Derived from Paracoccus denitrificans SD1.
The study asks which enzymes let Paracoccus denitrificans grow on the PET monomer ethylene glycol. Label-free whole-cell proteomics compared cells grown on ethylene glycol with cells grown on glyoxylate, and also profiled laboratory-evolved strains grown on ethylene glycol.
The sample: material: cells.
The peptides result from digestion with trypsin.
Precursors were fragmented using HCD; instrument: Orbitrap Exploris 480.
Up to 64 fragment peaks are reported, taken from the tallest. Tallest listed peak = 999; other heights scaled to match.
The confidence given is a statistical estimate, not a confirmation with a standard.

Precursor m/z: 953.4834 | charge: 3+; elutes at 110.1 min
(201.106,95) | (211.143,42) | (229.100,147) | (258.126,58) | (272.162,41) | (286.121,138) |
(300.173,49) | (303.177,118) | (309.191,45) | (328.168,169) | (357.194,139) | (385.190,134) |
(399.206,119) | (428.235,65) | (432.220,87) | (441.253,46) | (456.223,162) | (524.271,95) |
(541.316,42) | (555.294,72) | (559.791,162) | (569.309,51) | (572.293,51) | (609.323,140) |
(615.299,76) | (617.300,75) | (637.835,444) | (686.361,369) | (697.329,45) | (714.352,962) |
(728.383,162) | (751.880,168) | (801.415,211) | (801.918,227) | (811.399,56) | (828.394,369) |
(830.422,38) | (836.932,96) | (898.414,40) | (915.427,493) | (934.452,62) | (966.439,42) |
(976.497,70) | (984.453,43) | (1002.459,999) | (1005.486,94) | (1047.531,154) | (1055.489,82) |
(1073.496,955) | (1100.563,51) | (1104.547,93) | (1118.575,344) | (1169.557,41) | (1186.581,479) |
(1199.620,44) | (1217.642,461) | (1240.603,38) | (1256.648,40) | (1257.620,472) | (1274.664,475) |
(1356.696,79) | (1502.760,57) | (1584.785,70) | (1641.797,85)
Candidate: LPVMMGVTFAAVGPMVAIASSNPGQEGAR
How sure: probable
Lower-ranked matches: PLVMMGVTFAAVGPMVAIASSNPGQEGAR - unlikely
Theoretical neutral mass: 2857.4289 Da; Precursor mass error: -0.2 ppm; Intensity explained: 73%; Bonds covered: 20 of 28; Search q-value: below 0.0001; Protein's organism: Paracoccus denitrificans; Neutral mass: 2857.428 Da
Assignments for the leading candidate:
201.106,internal PM-CO
211.143,b2
229.100,internal PM
272.162,internal IAS
286.121,internal GPM
303.177,y3
328.168,internal PVM
385.190,internal VGPM
399.206,internal PMVA
432.220,y4
441.253,b4
572.293,b5
615.299,internal PVMMGV
617.300,y6
697.329,y7-NH3
714.352,y7
728.383,b7
828.394,y8
915.427,y9
976.497,b9
984.453,y10-H2O
1002.459,y10
1047.531,b10
1055.489,y11-H2O
1073.496,y11
1100.563,b11-H2O
1118.575,b11
1169.557,y12-NH3
1186.581,y12
1199.620,b12-H2O
1217.642,b12
1256.648,b13-H2O
1257.620,y13
1274.664,b13
1356.696,y14
1502.760,b15
1584.785,y16
1641.797,y17